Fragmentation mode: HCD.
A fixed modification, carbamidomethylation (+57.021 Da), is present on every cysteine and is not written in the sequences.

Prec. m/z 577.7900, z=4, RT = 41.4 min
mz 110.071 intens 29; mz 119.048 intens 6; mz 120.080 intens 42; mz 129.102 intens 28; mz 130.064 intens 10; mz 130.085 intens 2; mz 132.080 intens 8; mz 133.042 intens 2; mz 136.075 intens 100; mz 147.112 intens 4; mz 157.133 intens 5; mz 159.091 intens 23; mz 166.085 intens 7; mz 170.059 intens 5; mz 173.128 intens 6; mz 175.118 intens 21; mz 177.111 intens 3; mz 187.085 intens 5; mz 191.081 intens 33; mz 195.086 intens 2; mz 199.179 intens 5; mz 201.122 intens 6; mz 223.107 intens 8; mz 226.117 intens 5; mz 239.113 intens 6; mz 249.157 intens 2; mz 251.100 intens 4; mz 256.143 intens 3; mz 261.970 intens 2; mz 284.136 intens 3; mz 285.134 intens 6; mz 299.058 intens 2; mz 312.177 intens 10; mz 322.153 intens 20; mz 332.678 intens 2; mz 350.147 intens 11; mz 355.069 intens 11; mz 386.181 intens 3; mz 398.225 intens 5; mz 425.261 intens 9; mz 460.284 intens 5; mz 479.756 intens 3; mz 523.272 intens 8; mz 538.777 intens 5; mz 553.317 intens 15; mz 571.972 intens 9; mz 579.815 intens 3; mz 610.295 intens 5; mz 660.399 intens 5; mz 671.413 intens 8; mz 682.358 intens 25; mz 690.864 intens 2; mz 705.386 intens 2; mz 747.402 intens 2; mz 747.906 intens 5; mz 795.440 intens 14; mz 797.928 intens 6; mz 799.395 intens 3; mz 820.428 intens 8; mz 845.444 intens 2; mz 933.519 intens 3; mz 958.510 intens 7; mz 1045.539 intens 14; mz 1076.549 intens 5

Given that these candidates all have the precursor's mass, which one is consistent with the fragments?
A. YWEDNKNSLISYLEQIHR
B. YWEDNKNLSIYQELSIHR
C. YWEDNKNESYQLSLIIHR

A. Matches (b and y ions) = 13 for A, 7 for B and 4 for C.

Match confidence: near certain, 99%
Marked peaks:
  110.071 immonium H
  136.075 immonium Y
  159.091 immonium W
  173.128 internal SL-CO
  175.118 y1
  201.122 internal SL
  223.107 internal SY-CO
  251.100 internal SY
  312.177 y2
  322.153 a2
  332.678 y5-H2O 2+
  350.147 b2
  398.225 y6 2+
  425.261 y3
  479.756 y7 2+
  523.272 y8 2+
  553.317 y4
  579.815 y9 2+
  682.358 y5
  795.440 y6
  958.510 y7
  1045.539 y8